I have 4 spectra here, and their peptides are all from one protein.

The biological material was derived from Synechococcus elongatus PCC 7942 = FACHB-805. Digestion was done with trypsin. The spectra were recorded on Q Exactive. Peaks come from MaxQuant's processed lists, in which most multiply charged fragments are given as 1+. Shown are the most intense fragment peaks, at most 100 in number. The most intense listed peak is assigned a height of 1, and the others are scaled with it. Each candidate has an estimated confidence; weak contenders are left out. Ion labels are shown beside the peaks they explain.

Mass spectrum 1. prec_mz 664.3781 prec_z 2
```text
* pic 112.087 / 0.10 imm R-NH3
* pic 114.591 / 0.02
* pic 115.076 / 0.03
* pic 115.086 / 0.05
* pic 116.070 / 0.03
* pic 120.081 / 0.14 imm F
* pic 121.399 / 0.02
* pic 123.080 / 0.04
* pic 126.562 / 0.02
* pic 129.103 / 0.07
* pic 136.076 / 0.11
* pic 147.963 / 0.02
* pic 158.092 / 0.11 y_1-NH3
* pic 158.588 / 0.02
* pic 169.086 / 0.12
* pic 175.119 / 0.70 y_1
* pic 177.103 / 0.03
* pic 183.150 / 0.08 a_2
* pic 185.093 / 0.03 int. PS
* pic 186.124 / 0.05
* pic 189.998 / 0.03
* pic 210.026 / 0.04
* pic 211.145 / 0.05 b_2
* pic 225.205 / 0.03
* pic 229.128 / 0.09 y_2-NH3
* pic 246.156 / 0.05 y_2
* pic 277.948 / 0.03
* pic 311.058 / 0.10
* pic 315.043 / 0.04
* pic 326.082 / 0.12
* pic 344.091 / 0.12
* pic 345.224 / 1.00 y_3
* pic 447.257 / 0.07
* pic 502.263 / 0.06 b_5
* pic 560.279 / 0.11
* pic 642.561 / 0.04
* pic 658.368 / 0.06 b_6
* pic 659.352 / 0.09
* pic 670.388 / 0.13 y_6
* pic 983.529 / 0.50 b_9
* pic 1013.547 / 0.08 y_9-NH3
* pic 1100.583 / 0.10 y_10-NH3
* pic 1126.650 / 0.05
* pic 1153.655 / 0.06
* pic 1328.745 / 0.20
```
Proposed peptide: IPSGFRPIN[+0.9840]VAR [almost certain]

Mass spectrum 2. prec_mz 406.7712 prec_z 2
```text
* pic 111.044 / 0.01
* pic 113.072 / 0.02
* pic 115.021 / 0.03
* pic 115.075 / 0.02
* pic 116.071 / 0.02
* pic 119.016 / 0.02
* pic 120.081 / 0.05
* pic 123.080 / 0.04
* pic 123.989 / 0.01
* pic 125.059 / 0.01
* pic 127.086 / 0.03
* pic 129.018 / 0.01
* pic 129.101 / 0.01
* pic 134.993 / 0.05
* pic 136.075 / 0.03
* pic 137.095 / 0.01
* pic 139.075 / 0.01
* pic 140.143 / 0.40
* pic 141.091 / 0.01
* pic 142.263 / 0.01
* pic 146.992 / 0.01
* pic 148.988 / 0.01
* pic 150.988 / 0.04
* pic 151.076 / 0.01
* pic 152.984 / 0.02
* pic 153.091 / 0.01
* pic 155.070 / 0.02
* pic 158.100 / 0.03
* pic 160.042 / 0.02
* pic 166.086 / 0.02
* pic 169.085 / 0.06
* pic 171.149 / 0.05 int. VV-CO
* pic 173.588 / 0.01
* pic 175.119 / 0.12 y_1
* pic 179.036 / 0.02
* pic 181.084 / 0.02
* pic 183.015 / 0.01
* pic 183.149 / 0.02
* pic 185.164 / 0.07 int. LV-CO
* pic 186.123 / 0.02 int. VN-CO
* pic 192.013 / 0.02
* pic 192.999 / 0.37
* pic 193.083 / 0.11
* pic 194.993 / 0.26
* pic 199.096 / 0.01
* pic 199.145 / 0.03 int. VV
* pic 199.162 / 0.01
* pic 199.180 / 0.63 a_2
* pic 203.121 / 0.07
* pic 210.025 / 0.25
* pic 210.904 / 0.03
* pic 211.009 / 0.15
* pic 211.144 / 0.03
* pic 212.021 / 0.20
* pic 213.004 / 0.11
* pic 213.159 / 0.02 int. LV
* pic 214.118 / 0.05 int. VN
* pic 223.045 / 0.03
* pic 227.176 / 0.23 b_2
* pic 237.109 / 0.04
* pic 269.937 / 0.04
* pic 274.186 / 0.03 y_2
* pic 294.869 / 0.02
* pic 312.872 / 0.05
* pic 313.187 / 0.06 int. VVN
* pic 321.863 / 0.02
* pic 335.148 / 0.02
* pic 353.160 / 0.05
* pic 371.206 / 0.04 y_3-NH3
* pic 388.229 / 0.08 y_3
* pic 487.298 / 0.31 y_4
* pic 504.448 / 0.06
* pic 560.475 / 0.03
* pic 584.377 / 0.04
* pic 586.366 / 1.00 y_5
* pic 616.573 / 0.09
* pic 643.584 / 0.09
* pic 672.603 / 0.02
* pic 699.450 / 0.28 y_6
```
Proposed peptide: ILVVNVR [almost certain]

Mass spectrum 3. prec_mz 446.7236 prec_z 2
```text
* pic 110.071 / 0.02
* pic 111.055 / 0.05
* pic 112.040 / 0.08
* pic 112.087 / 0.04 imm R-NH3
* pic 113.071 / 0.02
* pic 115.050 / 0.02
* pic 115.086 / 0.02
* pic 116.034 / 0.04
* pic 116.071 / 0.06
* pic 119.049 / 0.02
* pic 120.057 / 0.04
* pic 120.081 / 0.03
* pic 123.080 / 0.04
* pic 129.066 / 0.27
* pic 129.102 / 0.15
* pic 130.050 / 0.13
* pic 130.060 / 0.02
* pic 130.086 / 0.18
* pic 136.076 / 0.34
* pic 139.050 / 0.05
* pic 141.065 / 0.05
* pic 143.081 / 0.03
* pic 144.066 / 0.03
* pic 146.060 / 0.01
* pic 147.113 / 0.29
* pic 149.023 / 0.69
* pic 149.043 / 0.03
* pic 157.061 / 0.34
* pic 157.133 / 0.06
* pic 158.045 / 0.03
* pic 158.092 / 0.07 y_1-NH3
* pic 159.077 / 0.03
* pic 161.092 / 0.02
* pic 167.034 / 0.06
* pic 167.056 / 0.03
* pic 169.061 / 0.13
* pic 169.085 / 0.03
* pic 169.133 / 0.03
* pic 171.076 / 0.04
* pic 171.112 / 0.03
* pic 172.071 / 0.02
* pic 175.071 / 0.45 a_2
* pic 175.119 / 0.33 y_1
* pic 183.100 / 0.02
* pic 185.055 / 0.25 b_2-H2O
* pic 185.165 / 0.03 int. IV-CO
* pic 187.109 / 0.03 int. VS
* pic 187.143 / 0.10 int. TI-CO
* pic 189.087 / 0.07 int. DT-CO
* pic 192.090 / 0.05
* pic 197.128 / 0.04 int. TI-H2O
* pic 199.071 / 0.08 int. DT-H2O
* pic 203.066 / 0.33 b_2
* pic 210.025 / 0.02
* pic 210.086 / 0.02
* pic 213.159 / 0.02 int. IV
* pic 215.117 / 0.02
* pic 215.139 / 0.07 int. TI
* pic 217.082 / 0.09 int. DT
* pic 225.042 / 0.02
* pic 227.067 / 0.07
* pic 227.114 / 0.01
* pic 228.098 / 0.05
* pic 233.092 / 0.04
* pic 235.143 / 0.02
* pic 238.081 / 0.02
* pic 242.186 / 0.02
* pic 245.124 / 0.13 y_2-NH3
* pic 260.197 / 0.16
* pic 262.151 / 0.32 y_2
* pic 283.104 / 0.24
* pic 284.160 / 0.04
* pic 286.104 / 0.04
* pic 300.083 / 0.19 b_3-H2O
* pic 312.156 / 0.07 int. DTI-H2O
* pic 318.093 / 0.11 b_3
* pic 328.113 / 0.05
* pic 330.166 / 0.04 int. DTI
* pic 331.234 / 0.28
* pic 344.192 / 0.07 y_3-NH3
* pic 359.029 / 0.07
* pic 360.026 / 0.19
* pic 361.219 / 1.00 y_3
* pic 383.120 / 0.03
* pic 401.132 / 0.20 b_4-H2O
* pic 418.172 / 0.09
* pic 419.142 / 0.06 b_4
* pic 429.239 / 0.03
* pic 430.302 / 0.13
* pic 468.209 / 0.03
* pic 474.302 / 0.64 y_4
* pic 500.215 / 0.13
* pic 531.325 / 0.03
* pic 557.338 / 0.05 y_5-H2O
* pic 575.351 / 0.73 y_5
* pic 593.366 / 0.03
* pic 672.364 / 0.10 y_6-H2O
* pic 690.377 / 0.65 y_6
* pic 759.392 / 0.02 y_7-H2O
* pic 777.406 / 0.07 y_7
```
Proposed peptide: N[+0.9840]SDTIVSR [almost certain]

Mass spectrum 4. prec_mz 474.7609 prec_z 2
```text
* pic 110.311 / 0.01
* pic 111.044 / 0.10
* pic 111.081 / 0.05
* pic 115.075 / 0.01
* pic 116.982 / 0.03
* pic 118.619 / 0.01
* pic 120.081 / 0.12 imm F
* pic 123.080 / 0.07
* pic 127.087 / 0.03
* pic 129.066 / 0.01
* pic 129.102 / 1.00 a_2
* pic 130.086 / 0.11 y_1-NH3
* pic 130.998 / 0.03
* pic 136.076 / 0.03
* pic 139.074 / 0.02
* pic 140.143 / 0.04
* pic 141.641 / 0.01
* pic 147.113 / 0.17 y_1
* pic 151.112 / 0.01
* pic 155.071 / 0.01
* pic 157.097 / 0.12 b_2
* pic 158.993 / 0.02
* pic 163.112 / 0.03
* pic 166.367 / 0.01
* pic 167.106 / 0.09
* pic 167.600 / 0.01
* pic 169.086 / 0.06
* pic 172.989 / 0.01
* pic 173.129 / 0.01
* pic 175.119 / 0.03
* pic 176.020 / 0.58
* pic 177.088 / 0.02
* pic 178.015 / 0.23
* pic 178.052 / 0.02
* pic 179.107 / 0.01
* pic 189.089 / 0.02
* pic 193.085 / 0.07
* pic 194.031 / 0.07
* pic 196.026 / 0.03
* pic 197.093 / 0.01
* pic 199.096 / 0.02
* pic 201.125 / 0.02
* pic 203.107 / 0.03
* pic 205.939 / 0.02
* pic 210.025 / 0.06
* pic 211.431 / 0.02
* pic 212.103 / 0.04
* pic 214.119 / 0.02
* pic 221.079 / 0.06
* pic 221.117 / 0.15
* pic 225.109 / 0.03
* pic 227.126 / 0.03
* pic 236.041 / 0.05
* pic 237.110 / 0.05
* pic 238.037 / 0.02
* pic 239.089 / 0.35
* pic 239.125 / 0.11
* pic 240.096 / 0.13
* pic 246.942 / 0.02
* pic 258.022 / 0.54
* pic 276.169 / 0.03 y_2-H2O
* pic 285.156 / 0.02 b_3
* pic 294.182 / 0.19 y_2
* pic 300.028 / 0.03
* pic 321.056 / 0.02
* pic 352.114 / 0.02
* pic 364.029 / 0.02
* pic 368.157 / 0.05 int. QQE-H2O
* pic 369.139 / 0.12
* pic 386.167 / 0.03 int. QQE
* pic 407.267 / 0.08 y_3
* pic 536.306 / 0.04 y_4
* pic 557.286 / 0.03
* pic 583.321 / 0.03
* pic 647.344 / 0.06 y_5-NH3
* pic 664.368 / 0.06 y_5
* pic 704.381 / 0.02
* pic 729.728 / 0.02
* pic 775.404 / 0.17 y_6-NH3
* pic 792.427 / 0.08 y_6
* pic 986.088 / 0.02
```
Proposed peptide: GVQQELFK [almost certain]

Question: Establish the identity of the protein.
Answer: Phycobiliprotein ApcE (apcE, P28035, Synechococcus sp.).

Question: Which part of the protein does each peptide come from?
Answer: NSDTIVSR (63-70), IPSGFRPINVAR (138-149), ILVVNVR (180-186), GVQQELFK (418-425).

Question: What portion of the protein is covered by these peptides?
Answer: 5% coverage, from 35 of 705 residues.